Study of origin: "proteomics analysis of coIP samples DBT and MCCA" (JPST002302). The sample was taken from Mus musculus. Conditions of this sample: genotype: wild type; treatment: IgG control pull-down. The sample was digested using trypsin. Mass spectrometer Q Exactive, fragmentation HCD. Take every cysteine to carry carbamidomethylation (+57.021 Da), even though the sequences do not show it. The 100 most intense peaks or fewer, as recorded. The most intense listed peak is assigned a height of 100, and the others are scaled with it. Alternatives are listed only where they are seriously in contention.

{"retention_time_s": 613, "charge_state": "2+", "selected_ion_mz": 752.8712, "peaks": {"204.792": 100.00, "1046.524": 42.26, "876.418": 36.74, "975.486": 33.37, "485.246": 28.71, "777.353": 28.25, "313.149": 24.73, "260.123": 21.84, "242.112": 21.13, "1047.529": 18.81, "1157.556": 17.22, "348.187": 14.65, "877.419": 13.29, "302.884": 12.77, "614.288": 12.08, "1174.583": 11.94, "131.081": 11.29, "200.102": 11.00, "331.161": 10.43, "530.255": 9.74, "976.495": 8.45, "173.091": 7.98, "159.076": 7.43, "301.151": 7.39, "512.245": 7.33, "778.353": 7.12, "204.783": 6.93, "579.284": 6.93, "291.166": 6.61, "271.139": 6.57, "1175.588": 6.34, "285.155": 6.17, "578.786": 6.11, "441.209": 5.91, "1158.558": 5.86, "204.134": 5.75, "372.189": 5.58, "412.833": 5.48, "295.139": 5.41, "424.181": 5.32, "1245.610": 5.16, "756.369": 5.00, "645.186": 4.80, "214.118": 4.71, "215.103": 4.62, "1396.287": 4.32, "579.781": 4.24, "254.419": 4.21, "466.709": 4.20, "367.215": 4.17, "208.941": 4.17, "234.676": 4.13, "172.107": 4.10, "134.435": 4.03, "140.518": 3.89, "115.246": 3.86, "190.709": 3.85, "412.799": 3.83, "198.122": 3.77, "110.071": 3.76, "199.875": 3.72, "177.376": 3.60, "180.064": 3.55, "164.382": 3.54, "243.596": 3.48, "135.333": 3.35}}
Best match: SATAQAVVYEHGSGK (confidence 0.99)
Mods: none | Molecular formula: C64H101N19O23 | Error: -2.6 ppm | Explained intensity: 68% | Backbone bonds with an ion: 12 of 14 | Measured neutral mass: 1503.728 Da | Residues the ladder does not order: S1-A2, G14-K15
Fragment ions:
m/z 110.071: imm. H
m/z 131.081: a2
m/z 159.076: b2
m/z 172.107: int. AQ-CO
m/z 173.091: int. AT
m/z 200.102: int. AQ
m/z 204.134: y2
m/z 242.112: b3-H2O
m/z 260.123: b3
m/z 271.139: int. AQA
m/z 291.166: y3
m/z 301.151: int. TAQ
m/z 313.149: b4-H2O
m/z 331.161: b4
m/z 348.187: y4
m/z 372.189: int. ATAQ
m/z 441.209: b5-H2O
m/z 485.246: y5
m/z 512.245: b6-H2O
m/z 530.255: b6
m/z 578.786: y11-H2O(2+)
m/z 579.284: b11(2+)
m/z 579.781: b11(2+) isotope
m/z 614.288: y6
m/z 777.353: y7
m/z 778.353: y7 isotope
m/z 876.418: y8
m/z 877.419: y8 isotope
m/z 975.486: y9
m/z 976.495: y9 isotope
m/z 1046.524: y10
m/z 1047.529: y10 isotope
m/z 1157.556: b11
m/z 1158.558: b11 isotope
m/z 1174.583: y11
m/z 1175.588: y11 isotope
m/z 1245.610: y12